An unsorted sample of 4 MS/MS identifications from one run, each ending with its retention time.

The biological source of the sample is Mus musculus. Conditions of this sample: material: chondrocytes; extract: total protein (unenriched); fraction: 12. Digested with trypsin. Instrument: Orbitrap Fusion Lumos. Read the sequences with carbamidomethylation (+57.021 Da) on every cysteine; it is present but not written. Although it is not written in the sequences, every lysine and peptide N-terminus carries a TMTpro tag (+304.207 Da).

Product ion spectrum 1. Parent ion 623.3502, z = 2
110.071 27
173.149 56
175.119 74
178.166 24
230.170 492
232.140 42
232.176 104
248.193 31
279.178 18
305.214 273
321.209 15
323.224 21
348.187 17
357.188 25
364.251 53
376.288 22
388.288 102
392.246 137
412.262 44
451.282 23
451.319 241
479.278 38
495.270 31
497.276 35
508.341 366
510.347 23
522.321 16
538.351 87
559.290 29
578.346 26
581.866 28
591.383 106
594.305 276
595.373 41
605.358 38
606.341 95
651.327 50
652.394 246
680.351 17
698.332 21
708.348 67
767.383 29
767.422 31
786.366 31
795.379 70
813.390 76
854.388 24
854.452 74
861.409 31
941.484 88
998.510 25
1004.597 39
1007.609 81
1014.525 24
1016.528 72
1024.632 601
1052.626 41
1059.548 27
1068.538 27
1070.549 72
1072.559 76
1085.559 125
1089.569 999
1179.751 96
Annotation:
mz,ion
305.214,whole tag
364.251,a1
392.246,b1
451.282,a2
451.319,y1
479.278,b2
538.351,y2
578.346,y3-17
594.305,b3
595.373,y3
651.327,b4
652.394,y4
680.351,a5
708.348,b5
767.383,a6
767.422,y5
795.379,b6
854.452,y6
Proposed peptide: SSN(deam)GGSK (confidence 0.99)
RT: 26.0 min

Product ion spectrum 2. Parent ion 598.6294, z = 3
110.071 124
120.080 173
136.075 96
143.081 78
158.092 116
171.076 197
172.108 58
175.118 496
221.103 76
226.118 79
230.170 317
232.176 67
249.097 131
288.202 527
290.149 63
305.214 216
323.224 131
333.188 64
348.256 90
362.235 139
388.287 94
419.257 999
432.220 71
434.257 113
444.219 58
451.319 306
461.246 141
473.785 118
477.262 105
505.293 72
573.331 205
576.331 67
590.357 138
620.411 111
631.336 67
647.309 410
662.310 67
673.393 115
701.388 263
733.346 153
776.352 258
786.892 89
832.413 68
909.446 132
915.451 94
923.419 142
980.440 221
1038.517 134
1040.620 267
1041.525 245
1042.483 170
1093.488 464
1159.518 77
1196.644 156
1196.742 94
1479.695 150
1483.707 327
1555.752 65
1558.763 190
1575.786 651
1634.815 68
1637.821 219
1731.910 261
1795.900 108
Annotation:
mz,ion
120.080,Imm-F
158.092,y1-17
175.118,y1
305.214,whole tag
333.188,y3
362.235,b1
419.257,b2
444.219,y4-17
461.246,y4
573.331,b4
647.309,y6
673.393,a5
701.388,b5
776.352,y7
923.419,y8
980.440,y9
1093.488,y10
Proposed peptide: GGPGQP(ox)GFEGEQGTR (confidence 0.90)
RT: 38.2 min

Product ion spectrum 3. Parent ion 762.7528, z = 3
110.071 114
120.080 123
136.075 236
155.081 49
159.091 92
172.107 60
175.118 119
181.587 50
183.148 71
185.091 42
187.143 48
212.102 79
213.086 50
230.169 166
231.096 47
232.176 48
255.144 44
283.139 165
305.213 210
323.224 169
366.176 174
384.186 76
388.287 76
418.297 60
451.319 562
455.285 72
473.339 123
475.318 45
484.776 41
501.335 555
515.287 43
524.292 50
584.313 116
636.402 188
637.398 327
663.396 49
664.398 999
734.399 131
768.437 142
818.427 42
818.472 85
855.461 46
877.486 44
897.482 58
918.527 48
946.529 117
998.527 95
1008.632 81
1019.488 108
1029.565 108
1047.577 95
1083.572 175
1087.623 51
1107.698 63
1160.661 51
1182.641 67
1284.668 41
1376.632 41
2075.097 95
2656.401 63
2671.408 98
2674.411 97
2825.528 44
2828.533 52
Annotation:
mz,ion
136.075,Imm-Y
155.081,internal PG
159.091,Imm-W
213.086,internal TE-18
231.096,internal TE
283.139,internal PGQ
305.213,whole tag
384.186,internal PGQT
451.319,y1
473.339,a2
501.335,b2
636.402,a3
637.398,y2
664.398,b3
768.437,y3
818.472,b5
897.482,y4
946.529,b6
998.527,y5
1029.565,b7-18
1047.577,b7
1160.661,b8
Proposed peptide: PVYPGQTLQTEMWK (confidence 0.99)
RT: 97.9 min

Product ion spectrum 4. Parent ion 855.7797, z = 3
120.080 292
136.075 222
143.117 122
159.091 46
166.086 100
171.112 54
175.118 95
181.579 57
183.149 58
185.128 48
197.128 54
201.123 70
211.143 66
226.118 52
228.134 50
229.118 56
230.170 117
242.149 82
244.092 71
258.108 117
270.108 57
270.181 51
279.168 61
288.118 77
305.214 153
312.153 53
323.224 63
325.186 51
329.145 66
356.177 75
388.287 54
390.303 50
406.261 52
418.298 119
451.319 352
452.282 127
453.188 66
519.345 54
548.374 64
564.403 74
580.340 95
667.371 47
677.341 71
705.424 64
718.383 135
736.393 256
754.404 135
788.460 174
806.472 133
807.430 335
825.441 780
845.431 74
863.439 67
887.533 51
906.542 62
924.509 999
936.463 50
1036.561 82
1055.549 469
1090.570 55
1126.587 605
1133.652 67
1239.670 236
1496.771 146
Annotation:
mz,ion
120.080,Imm-F
136.075,Imm-Y
143.117,internal AV-28
166.086,y1
171.112,internal AV
185.128,internal AL
242.149,internal LQ
258.108,internal QE
270.108,internal EAS-18
270.181,internal LVG
279.168,y2
288.118,internal EAS
305.214,whole tag
329.145,internal QEA
452.282,b1
580.340,b2
667.371,b3
736.393,b4-18
754.404,b4
807.430,b5-18
825.441,b5
924.509,b6
1055.549,b7
1126.587,b8
1239.670,b9
1496.771,b11
Proposed peptide: FQSSAVMALQEASEAYLVGLF (confidence 0.99)
RT: 134.2 min